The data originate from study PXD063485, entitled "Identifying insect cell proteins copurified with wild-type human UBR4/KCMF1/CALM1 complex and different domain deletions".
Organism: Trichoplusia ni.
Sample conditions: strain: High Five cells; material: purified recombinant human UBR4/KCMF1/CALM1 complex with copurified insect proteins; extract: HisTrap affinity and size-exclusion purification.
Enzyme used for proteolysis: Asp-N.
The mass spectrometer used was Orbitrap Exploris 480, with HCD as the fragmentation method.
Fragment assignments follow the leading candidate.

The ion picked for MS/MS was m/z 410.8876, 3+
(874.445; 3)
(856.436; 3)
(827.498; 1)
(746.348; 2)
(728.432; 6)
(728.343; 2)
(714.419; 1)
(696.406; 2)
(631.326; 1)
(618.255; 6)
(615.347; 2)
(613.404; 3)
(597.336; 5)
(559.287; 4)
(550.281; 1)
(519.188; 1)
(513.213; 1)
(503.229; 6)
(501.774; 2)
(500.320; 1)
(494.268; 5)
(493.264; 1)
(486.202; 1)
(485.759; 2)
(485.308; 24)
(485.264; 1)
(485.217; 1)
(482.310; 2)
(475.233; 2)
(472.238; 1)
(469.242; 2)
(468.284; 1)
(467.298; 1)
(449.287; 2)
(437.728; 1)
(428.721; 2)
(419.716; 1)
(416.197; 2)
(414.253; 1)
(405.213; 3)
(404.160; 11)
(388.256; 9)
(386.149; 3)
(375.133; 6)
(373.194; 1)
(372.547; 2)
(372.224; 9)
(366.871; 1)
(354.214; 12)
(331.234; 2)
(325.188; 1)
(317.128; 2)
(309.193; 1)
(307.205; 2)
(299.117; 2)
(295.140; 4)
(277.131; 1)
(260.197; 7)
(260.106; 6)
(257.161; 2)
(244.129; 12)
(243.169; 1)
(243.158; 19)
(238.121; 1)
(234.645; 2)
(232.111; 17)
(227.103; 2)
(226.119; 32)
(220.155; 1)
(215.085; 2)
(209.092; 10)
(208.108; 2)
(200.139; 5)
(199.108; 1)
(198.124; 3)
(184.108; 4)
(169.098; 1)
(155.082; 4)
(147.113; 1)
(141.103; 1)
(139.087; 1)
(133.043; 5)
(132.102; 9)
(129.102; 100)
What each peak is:
y1: 132.102
y2: 260.197
y3: 331.234
y4: 388.256
y5: 485.308
y5(2+): 243.158
y6: 613.404
y6(2+): 307.205
y7: 728.432
y8: 827.498
y8(2+): 414.253
y9(2+): 494.268
y10(3+): 372.547
b2: 244.129
b3: 404.160
b4: 503.229
b5: 618.255
b6: 746.348
b10(2+): 550.281
y2-17: 243.169
y5-17: 468.284
y5-17(2+): 234.645
y9-18(2+): 485.264
y9-17(2+): 485.759
b2-18: 226.119
b2-17: 227.103
b3-18: 386.149
b4-18: 485.217
b4-17: 486.202
b6-18: 728.343
a4: 475.233
precursor-17(3+): 405.213
PG internal: 155.082
AK internal: 200.139
C[Carbamidomethyl]V-28 internal: 232.111
GAK internal: 257.161
C[Carbamidomethyl]V internal: 260.106
KPGA internal: 354.214
C[Carbamidomethyl]VD internal: 375.133
imm(C(cam)): 133.043
Proposed sequence: DKC[Carbamidomethyl]VDKPGAKL - confident, 99%
Mods: carbamidomethylation on C3
Elemental formula: C52H91N15O17S
Monoisotopic mass: 1229.6438 Da
Precursor error: -2.3 ppm
Share of listed intensity explained: 55%
Bond coverage: 10 of 10
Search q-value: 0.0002
From protein: Mitochondrial import inner membrane translocase subunit (LOC113507331, A0A7E5X0K6)
Position in protein: 43-53
Order taken from the database: none